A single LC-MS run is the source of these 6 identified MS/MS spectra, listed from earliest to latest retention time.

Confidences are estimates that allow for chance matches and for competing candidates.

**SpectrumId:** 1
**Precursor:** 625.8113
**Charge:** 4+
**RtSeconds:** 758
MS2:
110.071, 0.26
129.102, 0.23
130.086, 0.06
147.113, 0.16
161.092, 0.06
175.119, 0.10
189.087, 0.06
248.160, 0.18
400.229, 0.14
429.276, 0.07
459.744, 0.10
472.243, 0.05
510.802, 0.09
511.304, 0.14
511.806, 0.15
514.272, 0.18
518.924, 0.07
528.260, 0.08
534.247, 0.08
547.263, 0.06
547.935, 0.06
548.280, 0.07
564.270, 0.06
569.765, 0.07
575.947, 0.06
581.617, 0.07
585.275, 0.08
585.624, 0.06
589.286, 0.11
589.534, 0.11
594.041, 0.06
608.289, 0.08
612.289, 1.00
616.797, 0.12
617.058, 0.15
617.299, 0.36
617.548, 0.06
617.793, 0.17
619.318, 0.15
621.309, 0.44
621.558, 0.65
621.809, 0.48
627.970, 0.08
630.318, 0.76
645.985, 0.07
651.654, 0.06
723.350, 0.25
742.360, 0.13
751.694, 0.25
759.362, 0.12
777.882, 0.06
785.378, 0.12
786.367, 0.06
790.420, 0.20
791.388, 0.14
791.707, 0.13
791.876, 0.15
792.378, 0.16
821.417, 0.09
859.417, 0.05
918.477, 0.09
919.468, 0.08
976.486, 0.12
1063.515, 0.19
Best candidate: WGRPDLRENYTGHGNKAYHTK - strong, 90%
Mods: none | Calculated mass: 2499.2156 Da | Measured neutral mass: 2499.216 Da
Fragment annotation: [(110.071, "imm H"), (129.102, "y1-H2O"), (130.086, "y1-NH3"), (147.113, "y1"), (248.160, "y2"), (459.744, "y8++"), (528.260, "b13+++"), (547.263, "b14+++"), (548.280, "y4"), (585.275, "b15+++"), (612.289, "b5"), (619.318, "y5"), (621.309, "parent-H2O++++"), (621.558, "parent-NH3++++"), (621.809, "parent-NH3++++ M+1"), (627.970, "b16+++"), (630.318, "y16+++"), (651.654, "b17+++"), (723.350, "b12++"), (751.694, "b19+++"), (785.378, "b20+++"), (791.876, "b13++"), (792.378, "b13++ M+1"), (918.477, "y8")]
Apparently also in the isolation window: TSSGEYINPQR (2+, m/z 626.30): y1 175.119, b2 189.087, y3 400.229, y4 514.272, y6 790.420, y7 919.468, y8 976.486, y9 1063.515

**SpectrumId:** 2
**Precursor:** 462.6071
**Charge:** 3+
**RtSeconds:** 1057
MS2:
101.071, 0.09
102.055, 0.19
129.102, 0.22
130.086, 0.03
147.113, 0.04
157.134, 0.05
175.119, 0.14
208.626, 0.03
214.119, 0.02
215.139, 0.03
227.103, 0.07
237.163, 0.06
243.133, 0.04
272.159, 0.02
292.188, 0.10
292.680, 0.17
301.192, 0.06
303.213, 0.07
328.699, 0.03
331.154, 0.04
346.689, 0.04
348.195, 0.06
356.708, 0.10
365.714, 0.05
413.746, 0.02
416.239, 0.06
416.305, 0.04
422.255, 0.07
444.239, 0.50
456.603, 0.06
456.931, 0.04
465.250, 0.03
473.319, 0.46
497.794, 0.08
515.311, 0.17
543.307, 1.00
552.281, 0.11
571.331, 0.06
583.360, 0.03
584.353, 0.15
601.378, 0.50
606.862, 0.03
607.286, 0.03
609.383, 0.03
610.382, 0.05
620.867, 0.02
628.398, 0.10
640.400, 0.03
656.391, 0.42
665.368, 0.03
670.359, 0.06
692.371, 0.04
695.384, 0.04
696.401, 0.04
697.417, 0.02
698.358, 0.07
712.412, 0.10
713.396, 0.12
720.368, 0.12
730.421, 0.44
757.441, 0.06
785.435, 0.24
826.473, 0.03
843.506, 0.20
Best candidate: RACIVLEQGLKR - very strong, 99%
Mods: none | Calculated mass: 1384.7973 Da | Measured neutral mass: 1384.799 Da
Fragment annotation: [(101.071, "imm Q"), (102.055, "imm E"), (175.119, "y1"), (215.139, "internal LE-CO"), (237.163, "y4++"), (243.133, "internal LE"), (272.159, "b5++"), (292.680, "y5-NH3++"), (301.192, "y5++"), (303.213, "y2"), (328.699, "b6++"), (331.154, "b3"), (356.708, "y6-H2O++"), (365.714, "y6++"), (413.746, "y7-NH3++"), (422.255, "y7++"), (444.239, "b4"), (456.603, "parent-H2O+++"), (456.931, "parent-NH3+++"), (473.319, "y4"), (515.311, "a5"), (543.307, "b5"), (584.353, "y5-NH3"), (601.378, "y5"), (628.398, "a6"), (656.391, "b6"), (712.412, "y6-H2O"), (713.396, "y6-NH3"), (730.421, "y6"), (757.441, "a7"), (785.435, "b7"), (826.473, "y7-NH3"), (843.506, "y7")]
Apparently also in the isolation window: TFRDSLISSCKK (3+, m/z 462.25): y1 147.113, y4 465.250, y5 552.281, b5 607.286, y6 665.368, b6 720.368

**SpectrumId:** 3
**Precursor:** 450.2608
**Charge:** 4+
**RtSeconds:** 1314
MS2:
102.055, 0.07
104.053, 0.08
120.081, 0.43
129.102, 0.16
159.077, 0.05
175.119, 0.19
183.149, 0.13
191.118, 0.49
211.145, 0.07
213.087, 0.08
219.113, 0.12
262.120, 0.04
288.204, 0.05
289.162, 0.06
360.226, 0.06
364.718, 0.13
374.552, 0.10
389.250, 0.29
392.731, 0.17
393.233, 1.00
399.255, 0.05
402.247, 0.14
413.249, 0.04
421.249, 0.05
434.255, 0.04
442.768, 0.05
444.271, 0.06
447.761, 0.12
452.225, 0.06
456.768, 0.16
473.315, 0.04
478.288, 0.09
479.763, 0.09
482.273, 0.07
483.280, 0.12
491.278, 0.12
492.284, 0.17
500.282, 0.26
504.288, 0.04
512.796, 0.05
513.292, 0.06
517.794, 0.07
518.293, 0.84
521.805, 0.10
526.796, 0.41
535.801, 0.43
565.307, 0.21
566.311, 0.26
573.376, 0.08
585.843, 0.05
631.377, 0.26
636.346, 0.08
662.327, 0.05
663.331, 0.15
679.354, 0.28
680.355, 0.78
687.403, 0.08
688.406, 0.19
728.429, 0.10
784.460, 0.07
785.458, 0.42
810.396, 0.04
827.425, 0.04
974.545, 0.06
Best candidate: LRDKLGAASASPLETLR - very strong, 99%
Mods: none | Calculated mass: 1797.0108 Da | Measured neutral mass: 1797.014 Da
Fragment annotation: [(102.055, "imm E"), (175.119, "y1"), (288.204, "y2"), (364.718, "y6++"), (389.250, "y3"), (413.249, "b8++"), (447.761, "b9-H2O++"), (456.768, "b9++"), (483.280, "b10-H2O++"), (492.284, "b10++"), (500.282, "y4-H2O"), (518.293, "y4"), (526.796, "b11-H2O++"), (535.801, "b11++"), (631.377, "y5"), (728.429, "y6")]
Apparently also in the isolation window: MNKPGLAALNYR (3+, m/z 449.91): y3 452.225, y4 565.307, y5 636.346, y9 974.545

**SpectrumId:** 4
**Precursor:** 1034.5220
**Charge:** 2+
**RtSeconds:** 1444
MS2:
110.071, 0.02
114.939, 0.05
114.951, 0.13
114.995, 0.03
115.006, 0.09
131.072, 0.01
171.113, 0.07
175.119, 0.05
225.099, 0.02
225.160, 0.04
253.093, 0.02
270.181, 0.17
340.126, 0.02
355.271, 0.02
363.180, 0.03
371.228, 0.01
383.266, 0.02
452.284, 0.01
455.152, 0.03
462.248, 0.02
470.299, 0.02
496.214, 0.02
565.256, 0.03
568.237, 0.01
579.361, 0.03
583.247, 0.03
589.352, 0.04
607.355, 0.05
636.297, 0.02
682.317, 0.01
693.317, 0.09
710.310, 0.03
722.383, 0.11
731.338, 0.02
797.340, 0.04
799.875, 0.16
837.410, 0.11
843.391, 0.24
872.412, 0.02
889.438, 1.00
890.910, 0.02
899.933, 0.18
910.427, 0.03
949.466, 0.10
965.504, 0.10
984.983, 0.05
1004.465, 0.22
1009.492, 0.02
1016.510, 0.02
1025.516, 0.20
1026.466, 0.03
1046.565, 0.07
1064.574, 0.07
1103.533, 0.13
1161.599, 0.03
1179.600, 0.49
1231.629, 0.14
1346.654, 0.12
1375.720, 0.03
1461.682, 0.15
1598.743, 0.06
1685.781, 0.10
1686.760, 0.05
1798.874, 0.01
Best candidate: VAVISHDDKVDPVGACVGMR - very strong, 99%
Mods: none | Calculated mass: 2067.0241 Da | Measured neutral mass: 2067.029 Da
Fragment annotation: [(110.071, "imm H"), (171.113, "b2"), (175.119, "y1"), (225.099, "internal SH"), (253.093, "internal HD"), (270.181, "b3"), (340.126, "internal SHD"), (355.271, "a4"), (363.180, "y3"), (371.228, "internal AVIS"), (383.266, "b4"), (452.284, "b5-H2O"), (455.152, "internal SHDD"), (462.248, "y4"), (470.299, "b5"), (496.214, "internal HDDK"), (565.256, "y5"), (579.361, "a6"), (607.355, "b6"), (636.297, "y6"), (693.317, "y7"), (722.383, "b7"), (731.338, "y14++"), (799.875, "y15++"), (837.410, "b8"), (843.391, "y16++"), (872.412, "y9-NH3"), (889.438, "y9"), (899.933, "y17++"), (949.466, "y18++"), (965.504, "b9"), (984.983, "y19++"), (1004.465, "y10"), (1025.516, "parent-H2O++"), (1046.565, "b10-H2O"), (1064.574, "b10"), (1103.533, "y11"), (1161.599, "b11-H2O"), (1179.600, "b11"), (1231.629, "y12"), (1346.654, "y13"), (1375.720, "b13"), (1461.682, "y14"), (1598.743, "y15"), (1685.781, "y16")]

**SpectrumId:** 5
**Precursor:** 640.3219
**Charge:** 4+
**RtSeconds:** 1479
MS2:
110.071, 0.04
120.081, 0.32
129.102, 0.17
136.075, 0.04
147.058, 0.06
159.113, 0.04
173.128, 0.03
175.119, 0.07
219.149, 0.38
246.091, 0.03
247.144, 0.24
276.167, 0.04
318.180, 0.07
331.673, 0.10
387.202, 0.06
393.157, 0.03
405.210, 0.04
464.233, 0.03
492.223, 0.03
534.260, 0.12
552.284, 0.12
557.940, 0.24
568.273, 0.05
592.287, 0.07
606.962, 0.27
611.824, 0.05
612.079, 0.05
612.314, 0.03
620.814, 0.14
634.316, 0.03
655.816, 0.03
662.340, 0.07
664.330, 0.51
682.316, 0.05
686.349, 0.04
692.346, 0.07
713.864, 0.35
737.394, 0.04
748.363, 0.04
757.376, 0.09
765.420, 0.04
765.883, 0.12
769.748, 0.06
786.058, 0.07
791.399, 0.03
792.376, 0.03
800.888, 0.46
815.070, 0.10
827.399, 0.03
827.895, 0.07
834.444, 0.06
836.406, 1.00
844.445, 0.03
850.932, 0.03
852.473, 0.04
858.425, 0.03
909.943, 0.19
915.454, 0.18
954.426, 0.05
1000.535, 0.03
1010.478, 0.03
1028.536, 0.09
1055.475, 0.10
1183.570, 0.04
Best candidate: SVVRDEATGLFTVKTSGQNYETR - strong, 90%
Mods: none | Calculated mass: 2557.2772 Da | Measured neutral mass: 2557.258 Da
Fragment annotation: [(120.081, "imm F"), (136.075, "imm Y"), (159.113, "a2"), (175.119, "y1"), (276.167, "y2"), (318.180, "internal GLF"), (387.202, "y3-H2O"), (405.210, "y3"), (568.273, "y4"), (592.287, "y10++"), (682.316, "y5"), (686.349, "b6"), (692.346, "y12++"), (757.376, "b7"), (765.883, "y13++"), (791.399, "y21+++"), (850.932, "y15++"), (858.425, "b8"), (915.454, "b9"), (954.426, "y8"), (1000.535, "a10"), (1028.536, "b10"), (1055.475, "y9"), (1183.570, "y10")]

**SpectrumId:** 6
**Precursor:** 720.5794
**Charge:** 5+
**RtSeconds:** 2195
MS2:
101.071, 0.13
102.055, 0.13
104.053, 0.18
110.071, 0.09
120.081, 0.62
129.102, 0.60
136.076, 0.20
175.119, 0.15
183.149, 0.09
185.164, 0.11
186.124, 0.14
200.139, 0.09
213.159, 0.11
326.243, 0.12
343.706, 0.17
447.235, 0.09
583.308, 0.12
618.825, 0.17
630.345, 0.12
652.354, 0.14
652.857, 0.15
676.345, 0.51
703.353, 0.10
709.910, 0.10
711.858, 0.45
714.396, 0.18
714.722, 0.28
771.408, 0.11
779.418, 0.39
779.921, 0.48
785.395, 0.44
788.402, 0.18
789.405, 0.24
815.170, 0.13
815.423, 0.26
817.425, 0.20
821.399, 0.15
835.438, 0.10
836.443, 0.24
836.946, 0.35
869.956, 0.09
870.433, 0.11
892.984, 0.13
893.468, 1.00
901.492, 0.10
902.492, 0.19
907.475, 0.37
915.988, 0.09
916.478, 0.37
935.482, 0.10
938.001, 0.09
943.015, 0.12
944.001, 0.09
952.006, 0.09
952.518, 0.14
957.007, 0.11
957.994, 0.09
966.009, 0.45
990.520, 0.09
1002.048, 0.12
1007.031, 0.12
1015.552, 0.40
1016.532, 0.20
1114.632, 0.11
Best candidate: AANEKLAQQYGVRGFPTVVFADASGKPFGGFVGGR - strong, 90%
Mods: none | Calculated mass: 3597.8481 Da | Measured neutral mass: 3597.861 Da
Fragment annotation: [(101.071, "imm Q"), (102.055, "imm E"), (120.081, "imm F"), (136.076, "imm Y"), (175.119, "y1"), (186.124, "internal GK"), (447.235, "y9++"), (583.308, "y12++"), (618.825, "y13++"), (676.345, "y14++"), (703.353, "y15-NH3++"), (711.858, "y15++"), (785.395, "y16++"), (788.402, "b22+++"), (817.425, "b15++"), (893.468, "y9"), (907.475, "b17-H2O++"), (916.478, "b17++"), (957.007, "b18-H2O++"), (966.009, "b18++"), (1007.031, "b19-NH3++"), (1015.552, "b19++")]

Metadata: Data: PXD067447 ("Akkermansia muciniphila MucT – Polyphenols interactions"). The material is from Akkermansia muciniphila ATCC BAA-835. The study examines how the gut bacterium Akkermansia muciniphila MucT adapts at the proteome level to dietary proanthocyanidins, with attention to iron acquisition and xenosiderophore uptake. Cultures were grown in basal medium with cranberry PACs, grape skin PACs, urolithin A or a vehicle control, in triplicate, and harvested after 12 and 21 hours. Conditions of this sample: strain: MucT (ATCC BAA-835); material: cells; medium: basal medium; treatment: vehicle control; time: 21 h. Protease for the digest: trypsin. The instrument in this experiment was Orbitrap Exploris 480; ions were fragmented by HCD.